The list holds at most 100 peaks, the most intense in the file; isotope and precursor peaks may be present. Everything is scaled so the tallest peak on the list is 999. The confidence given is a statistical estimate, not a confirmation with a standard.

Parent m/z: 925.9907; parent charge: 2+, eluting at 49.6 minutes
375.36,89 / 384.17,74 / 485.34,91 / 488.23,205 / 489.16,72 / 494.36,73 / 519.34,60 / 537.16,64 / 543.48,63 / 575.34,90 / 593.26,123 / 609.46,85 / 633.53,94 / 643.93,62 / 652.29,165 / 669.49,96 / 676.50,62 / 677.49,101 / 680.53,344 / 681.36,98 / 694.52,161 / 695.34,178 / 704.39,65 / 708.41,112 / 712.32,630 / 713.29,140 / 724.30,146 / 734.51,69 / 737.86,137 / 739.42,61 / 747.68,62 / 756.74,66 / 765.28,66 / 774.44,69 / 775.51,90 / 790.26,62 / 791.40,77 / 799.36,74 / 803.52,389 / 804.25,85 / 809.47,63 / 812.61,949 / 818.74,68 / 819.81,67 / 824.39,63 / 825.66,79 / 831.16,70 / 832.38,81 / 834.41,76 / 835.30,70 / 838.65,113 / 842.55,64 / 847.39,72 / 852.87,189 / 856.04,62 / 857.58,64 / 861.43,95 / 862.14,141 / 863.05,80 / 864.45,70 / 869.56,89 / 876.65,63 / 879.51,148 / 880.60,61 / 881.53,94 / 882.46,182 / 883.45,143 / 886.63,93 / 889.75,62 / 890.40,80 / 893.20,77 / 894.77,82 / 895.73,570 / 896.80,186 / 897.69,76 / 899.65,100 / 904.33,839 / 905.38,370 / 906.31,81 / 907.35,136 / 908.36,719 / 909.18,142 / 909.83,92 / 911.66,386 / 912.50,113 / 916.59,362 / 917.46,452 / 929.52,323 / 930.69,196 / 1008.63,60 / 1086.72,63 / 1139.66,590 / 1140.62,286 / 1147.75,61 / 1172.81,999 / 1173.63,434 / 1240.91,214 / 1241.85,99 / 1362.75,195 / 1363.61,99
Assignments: 812.61 = y(17)²⁺ | 712.32 = b(7) | 1139.66 = y(12) | 917.46 = precursor-H2O²⁺ | 929.52 = y(10) | 1140.62 = y(12) 13C | 1240.91 = y(13) | 930.69 = y(10) 13C | 695.34 = b(7)-NH3 | 713.29 = b(7) 13C | 593.26 = b(6)-H2O | 1241.85 = y(13) 13C | 633.53 = y(6) | 775.51 = y(8) | 832.38 = y(9) | 791.40 = b(8)-H2O | 704.39 = y(7) | 809.47 = b(8) | 856.04 = y(18)²⁺ | 1147.75 = b(12) | 519.34 = y(5)
Plausible peptides:
- [Carbamyl]-PSPASQTPIPGAANSLATK	leaning, 75%
Neutral mass: 1849.967 Da

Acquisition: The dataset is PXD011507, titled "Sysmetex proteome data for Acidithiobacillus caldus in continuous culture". Sampled organism(s): Acidithiobacillus caldus. The sample: strain: DSM 8584; genome: GCF_000175575.2; setting: axenic continuous culture, 38 °C; medium: Mackintosh basal salt medium with 5 mM potassium tetrathionate, pH 2.0. The proteins underwent trypsin digestion. Which instrument and fragmentation? LTQ Orbitrap Elite and CID. MS2 resolution: low (0.5 m/z tolerance).